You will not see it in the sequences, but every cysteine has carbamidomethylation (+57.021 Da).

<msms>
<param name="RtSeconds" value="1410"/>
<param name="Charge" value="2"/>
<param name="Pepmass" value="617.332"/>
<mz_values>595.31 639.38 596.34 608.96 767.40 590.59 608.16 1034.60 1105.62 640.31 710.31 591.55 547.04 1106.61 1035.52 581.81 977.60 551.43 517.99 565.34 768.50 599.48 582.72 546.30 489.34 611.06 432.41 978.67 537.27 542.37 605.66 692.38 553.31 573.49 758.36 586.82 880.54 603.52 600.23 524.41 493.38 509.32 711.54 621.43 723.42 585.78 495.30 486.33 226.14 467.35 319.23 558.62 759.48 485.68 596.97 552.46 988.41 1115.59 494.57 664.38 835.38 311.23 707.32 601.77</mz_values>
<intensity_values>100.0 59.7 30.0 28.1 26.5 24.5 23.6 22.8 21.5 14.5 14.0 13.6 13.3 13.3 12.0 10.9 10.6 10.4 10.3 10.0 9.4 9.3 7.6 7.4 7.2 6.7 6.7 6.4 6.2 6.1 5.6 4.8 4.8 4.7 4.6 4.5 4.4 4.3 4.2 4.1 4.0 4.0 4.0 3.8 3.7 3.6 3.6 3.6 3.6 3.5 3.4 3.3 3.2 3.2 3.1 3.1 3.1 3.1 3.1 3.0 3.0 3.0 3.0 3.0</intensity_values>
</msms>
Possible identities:
  KAGPLGN(deam)YLSGR - 0.99
Calculated mass: 1232.6513 Da | Explained intensity: 62% | Bonds covered: 9 of 11 | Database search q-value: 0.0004 | Order not shown by the fragments: S10-R12
Peaks accounted for: y3 = 319.23, y4 = 432.41, b5 = 467.35, y9²⁺ = 489.34, y10²⁺ = 517.99, b6 = 524.41, y11²⁺ = 553.31, y5 = 595.31, y5 M+1 = 596.34, precursor-H2O²⁺ = 608.16, b7-H2O = 621.43, b7 = 639.38, b7 M+1 = 640.31, y6-H2O = 692.38, y6 = 710.31, y7 = 767.40, y7 M+1 = 768.50, y8 = 880.54, y9 = 977.60, y9 M+1 = 978.67, y10 = 1034.60, y10 M+1 = 1035.52, y11 = 1105.62, y11 M+1 = 1106.61

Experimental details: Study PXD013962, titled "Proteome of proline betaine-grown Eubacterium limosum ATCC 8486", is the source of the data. The origin of the sample is Eubacterium limosum. The proteins underwent trypsin digestion. Which instrument? Orbitrap Fusion. Low-resolution MS/MS; allow 0.5 m/z on fragment masses.